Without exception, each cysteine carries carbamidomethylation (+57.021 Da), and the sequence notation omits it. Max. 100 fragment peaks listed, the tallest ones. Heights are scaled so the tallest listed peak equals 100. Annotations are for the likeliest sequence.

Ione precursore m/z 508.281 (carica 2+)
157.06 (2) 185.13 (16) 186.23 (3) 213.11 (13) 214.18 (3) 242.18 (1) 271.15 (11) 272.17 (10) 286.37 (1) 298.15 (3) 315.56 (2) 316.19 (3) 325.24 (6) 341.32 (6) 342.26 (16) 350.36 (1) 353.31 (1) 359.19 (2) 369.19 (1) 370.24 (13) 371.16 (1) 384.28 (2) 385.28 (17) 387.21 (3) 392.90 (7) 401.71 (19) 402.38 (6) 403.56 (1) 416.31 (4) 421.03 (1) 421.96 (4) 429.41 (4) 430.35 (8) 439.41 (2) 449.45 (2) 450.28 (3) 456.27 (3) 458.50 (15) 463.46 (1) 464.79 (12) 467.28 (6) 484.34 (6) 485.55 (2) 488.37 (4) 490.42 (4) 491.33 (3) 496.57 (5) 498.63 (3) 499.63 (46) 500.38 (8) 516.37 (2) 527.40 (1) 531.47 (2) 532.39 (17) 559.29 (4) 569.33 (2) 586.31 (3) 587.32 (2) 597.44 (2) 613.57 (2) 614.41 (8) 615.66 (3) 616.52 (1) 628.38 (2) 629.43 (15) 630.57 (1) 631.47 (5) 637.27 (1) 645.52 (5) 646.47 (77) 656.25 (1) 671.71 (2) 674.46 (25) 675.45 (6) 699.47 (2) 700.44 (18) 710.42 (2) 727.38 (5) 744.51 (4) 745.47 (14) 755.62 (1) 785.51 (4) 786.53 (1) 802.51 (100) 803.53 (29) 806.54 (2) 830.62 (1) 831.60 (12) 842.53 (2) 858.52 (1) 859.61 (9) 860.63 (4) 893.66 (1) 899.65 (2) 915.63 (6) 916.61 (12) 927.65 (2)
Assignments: 185.13 y1, 272.17 y2, 385.28 y3, 532.39 y4, 646.47 y5, 745.47 y6, 859.61 y7, 916.61 y8, 271.15 b3, 370.24 b4, 484.34 b5, 631.47 b6, 744.51 b7, 831.60 b8, 629.43 y5-NH3, 842.53 y7-NH3, 467.28 b5-NH3, 614.41 b6-NH3, 342.26 a4, 456.27 a5, 499.63 precursor-H2O²⁺, 371.16 b4 13C, 630.57 y5-NH3 13C, 860.63 y7 13C
Best match: VGNVNFISR[Label:13C(6)15N(4)] [almost certain, 99%]
Elemental formula: C38[13C]6H72N10[15N]4O13
Monoisotopic mass: 1014.5486 Da
Intensity explained: 44%
Stretches of unproven order: none

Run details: Species: Staphylococcus aureus subsp. aureus str. Newman. enzyme=trypsin. Fragmentation method: CID. Fragment masses are of low resolution, good to about 0.5 m/z.